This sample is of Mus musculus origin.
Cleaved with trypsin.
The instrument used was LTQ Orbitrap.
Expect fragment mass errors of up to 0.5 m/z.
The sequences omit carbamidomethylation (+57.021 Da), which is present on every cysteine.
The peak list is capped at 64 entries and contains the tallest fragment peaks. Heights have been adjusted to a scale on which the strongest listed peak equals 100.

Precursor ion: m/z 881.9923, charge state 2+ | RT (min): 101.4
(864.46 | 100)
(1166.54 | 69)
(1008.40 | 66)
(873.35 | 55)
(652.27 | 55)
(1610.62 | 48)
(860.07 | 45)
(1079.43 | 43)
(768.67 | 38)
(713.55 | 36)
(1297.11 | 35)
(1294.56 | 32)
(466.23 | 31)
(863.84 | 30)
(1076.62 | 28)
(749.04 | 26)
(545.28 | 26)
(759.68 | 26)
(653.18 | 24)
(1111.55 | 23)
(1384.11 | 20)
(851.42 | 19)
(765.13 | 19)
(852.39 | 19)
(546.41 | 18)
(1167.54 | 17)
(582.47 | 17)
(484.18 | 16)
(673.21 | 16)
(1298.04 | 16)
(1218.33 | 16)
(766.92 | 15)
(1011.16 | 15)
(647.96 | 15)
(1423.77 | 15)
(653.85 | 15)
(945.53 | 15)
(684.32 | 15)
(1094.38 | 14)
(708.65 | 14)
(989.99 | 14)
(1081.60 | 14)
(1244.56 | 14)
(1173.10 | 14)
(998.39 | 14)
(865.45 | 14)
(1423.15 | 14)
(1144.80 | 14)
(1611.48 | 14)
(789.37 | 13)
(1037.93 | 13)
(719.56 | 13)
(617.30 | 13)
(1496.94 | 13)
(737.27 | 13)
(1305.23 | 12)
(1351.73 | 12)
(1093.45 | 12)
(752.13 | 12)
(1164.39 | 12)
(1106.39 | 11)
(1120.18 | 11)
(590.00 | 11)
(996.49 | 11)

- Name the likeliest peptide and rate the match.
  LLLEQSANEIWEAIK[Label:13C(6)]
Posterior probability: 0.99

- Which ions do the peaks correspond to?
  * 466.23 = y4
* 652.27 = y5
* 1008.40 = y8
* 1079.43 = y9
* 1166.54 = y10
* 1294.56 = y11
* 647.96 = y11++
* 768.67 = y13++
* 684.32 = b6
* 998.39 = b9
* 1111.55 = b10
* 1610.62 = b14
* 737.27 = b7-H2O
* 851.42 = b8-H2O
* 1093.45 = b10-H2O
* 1094.38 = b10-NH3
* 873.35 = parent-H2O++
* 653.18 = y5 isotope
* 1167.54 = y10 isotope
* 1611.48 = b14 isotope

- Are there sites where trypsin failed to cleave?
  Missed cleavages: none.

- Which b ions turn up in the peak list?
  b6, b9, b10 and b14.

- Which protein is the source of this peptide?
  Ubiquitin-like modifier-activating enzyme ATG7 (Atg7, Q9D906), residues 99 to 113.